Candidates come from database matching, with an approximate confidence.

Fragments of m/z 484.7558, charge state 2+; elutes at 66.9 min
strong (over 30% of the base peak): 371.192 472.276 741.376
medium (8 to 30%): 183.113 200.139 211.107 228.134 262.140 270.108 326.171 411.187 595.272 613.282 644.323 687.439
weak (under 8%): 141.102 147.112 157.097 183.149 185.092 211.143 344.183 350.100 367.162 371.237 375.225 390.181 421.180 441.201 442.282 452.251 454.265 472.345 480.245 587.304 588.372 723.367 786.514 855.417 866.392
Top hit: INPGDPLDK - 0.99
Modifications: none | Theoretical neutral mass: 967.4975 Da | Precursor error: -0.4 ppm | Explained intensity: 82% | Backbone bonds with an ion: 8 of 8 | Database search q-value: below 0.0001 | Organism: Bdellovibrio bacteriovorus | Observed mass: 967.497 Da | Order not shown by the fragments: none
Interpreted peaks: y7 (741.38), y4 (472.28), y7++ (371.19), b2 (228.13), internal PGD (270.11), y6 (644.32), internal PGDPLD (595.27), b2-NH3 (211.11), internal DPL (326.17), y2 (262.14), a2 (200.14), y1 (147.11), internal PGDPL (480.25), internal PGDP (367.16), y7-H2O (723.37), y5 (587.30), y4-H2O (454.27), y3 (375.23), internal PL (211.14), y8 (855.42), internal PL-CO (183.15)

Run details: Experimental condition: organism: Bdellovibrio bacteriovorus; material: cells; extract: whole cell extract; method: Q Exactive, HCD, 120 min gradient. The peptides come from proteins digested with trypsin. Fragmentation = HCD.